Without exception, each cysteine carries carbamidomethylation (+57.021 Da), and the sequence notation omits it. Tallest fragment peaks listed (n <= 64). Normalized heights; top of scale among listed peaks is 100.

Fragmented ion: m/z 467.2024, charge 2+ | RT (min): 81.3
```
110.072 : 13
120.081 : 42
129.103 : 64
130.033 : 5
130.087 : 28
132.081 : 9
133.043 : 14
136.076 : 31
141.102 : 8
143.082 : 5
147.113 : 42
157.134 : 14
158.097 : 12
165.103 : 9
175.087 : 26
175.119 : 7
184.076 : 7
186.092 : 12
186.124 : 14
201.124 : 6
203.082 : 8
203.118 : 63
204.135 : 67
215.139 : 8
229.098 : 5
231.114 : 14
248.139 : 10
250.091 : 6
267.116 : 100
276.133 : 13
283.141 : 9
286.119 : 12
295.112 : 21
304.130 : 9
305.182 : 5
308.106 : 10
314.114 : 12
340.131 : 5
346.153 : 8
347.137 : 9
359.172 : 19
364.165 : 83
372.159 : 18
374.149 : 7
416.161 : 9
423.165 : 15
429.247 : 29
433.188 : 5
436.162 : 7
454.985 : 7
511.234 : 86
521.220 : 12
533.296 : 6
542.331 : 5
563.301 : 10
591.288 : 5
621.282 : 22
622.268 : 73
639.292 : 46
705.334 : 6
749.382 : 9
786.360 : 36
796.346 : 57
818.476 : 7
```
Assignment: M[+15.9949]FQFCGK (99%)
Precursor mass error: +1.9 ppm
Protein: Zinc finger MYM-type protein 4 (ZMYM4, Q5VZL5)
Position in protein: 707-713
Observed mass: 932.390 Da
Residues whose order the peaks leave open: none
Assigned peaks:
immonium F 120.081
y1-H2O 129.103
y1-NH3 130.087
immonium C(cam) 133.043
y1 147.113
y2-H2O 186.124
y2 204.135
b2-CH4SO 231.114
internal FQ-CO 248.139
a2 267.116
internal FQ 276.133
b2 295.112
internal FC 308.106
y3-H2O 346.153
y3-NH3 347.137
b3-CH4SO 359.172
y3 364.165
b3 423.165
internal QFC 436.162
y4 511.234
y5-NH3 622.268
y5 639.292
y6 786.360

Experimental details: Sample organism: Homo sapiens. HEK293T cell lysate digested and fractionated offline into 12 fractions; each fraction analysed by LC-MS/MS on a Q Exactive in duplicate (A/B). Sample conditions: strain: HEK293T; material: cells; method: Q Exactive, data-dependent MS/MS. The digestion used trypsin. The fragmentation method was HCD.